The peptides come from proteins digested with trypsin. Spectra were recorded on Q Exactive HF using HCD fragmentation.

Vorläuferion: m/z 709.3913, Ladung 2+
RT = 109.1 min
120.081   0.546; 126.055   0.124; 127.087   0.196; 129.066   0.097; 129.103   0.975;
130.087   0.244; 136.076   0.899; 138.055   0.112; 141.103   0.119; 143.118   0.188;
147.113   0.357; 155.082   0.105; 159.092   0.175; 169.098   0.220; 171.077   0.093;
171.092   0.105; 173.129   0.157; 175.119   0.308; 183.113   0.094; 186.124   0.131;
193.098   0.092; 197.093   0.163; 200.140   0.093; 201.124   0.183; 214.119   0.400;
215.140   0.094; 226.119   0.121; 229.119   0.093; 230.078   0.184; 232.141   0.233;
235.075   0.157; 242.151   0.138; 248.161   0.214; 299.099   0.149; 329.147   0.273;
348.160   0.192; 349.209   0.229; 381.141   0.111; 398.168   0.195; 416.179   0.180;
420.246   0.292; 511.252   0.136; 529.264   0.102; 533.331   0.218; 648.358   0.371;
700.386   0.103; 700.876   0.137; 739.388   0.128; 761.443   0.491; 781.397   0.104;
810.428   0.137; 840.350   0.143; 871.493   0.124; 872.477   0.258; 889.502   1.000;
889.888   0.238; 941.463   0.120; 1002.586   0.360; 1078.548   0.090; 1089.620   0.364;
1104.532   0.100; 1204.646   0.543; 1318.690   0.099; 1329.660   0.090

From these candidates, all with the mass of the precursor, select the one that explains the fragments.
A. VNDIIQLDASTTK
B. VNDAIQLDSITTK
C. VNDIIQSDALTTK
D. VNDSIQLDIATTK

Best fit: D

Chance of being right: 99%
Fragment matches: y(1) = 147.11, y(2) = 248.16, y(3) = 349.21, y(4) = 420.25, y(5) = 533.33, y(6) = 648.36, y(7) = 761.44, y(8) = 889.50, y(9) = 1002.59, y(10) = 1089.62, y(11) = 1204.65, y(12) = 1318.69, b(2) = 214.12, b(3) = 329.15, b(4) = 416.18, b(5) = 529.26, y(1)-H2O = 129.10, y(1)-NH3 = 130.09, y(8)-H2O = 871.49, y(8)-NH3 = 872.48, b(2)-NH3 = 197.09, b(4)-H2O = 398.17, b(5)-H2O = 511.25, a(2) = 186.12, prec-NH3(2+) = 700.88, internal-SI-CO = 173.13, internal-SI-H2O = 183.11, internal-SI = 201.12, internal-LD = 229.12, internal-ND = 230.08, internal-IQ = 242.15